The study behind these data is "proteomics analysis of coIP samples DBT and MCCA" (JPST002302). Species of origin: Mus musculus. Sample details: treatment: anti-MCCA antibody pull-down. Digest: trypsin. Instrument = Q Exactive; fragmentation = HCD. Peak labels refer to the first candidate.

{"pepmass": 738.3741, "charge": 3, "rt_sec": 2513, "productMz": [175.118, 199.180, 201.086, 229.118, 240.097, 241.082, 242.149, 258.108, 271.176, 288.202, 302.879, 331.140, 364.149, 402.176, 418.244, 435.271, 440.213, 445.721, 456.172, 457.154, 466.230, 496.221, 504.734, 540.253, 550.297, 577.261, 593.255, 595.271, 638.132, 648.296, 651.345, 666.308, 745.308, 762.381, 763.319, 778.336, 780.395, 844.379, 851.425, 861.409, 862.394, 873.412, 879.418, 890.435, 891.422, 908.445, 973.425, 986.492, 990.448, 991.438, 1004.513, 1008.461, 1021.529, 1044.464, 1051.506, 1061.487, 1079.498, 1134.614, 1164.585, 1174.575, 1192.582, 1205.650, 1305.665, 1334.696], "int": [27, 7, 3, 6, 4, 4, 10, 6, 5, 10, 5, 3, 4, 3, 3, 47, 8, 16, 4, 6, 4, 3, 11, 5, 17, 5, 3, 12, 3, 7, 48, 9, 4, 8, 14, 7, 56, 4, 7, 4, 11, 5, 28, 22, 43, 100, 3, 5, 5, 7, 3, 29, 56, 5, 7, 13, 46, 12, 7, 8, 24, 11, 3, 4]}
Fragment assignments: y1 +R 175.12; y2 +L 288.20; y3 +F 435.27; y4 +D 550.30; y5 +T 651.35; y6 +E 780.40; y7 +Q 908.45; y8 +I 1021.53; y9 +L 1134.61; y10 +A 1205.65; y11 +E 1334.70; b4 466.23; b5 +E 595.27; b6 +A 666.31; b8 +NV 879.42; b8^2 440.21; b9 +E 1008.46; b9^2 504.73; b10 +A 1079.50; b10^2 540.25; b11 +L 1192.58; b12 +I 1305.67; y2-NH3 271.18; y3-NH3 418.24; y6-H2O 762.38; y7-H2O 890.44; y7-NH3 891.42; y7-H2O^2 445.72; y8-NH3 1004.51; b5-H2O 577.26; b6-H2O 648.30; b7-NH3 763.32; b8-H2O 861.41; b8-NH3 862.39; b9-H2O 990.45; b9-NH3 991.44; b9-NH3^2 496.22; b10-H2O 1061.49; b11-H2O 1174.58; a8 851.43; a10 1051.51; a11 1164.59; EA internal 201.09; VE internal 229.12; QE-H2O internal 240.10; IQ internal 242.15; QE internal 258.11; TDF internal 364.15
Peptide candidates: {"KSDLEANVEALIQETDFLR, carrying a sodium ion in place of a proton (+21.982 Da) at an undetermined site": 0.90}
Neutral mass: 2212.100 Da